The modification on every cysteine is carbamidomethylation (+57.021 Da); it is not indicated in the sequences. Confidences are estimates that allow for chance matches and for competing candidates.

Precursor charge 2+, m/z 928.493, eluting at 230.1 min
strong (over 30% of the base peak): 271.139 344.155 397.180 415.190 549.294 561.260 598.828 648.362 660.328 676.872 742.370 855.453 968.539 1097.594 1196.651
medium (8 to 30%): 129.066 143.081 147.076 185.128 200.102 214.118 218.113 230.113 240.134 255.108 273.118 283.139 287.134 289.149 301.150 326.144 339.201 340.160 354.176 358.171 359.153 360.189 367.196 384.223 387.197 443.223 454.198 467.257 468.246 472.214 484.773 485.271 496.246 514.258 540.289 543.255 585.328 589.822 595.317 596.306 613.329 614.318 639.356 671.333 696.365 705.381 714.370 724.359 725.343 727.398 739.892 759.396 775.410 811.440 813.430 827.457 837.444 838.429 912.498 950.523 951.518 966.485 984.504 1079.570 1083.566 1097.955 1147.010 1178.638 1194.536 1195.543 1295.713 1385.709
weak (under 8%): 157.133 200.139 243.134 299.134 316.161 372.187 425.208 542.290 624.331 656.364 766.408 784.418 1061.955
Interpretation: QAAITQEILEVVGGSAAAGA (99%)
Chemical formula: C79H134N22O29
Explained intensity: 44%
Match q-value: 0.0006
Interpreted peaks:
- y2-H2O, 129.066
- int. AA, 143.081
- y2, 147.076
- int. AI-CO, 157.133
- int. AI, 185.128
- b2, 200.102
- int. VGG, 214.118
- y3, 218.113
- int. TQ, 230.113
- int. EI, 243.134
- b3, 271.139
- int. GGSA, 273.118
- int. GSAA, 287.134
- y4, 289.149
- int. VGGS, 301.150
- int. TQE, 359.153
- y5, 360.189
- b4-NH3, 367.196
- b4, 384.223
- b5-H2O, 467.257
- b5-NH3, 468.246
- b5, 485.271
- y8-H2O, 543.255
- y8, 561.260
- b6-H2O, 595.317
- b6-NH3, 596.306
- b6, 613.329
- y9, 660.328
- a7, 714.370
- b7-H2O, 724.359
- b7-NH3, 725.343
- b7, 742.370
- y10, 759.396
- a8, 827.457
- b8-H2O, 837.444
- b8-NH3, 838.429
- b8, 855.453
- b9-H2O, 950.523
- b9-NH3, 951.518
- b9, 968.539
- b10-H2O, 1079.570
- b11-H2O, 1178.638
- b11, 1196.651
- b12, 1295.713

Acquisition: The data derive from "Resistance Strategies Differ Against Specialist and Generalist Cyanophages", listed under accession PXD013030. Conditions of this sample: organism: Synechococcus; treatment: cyanophage infection. Protease used: trypsin. Instrument: Q Exactive; fragmentation: HCD.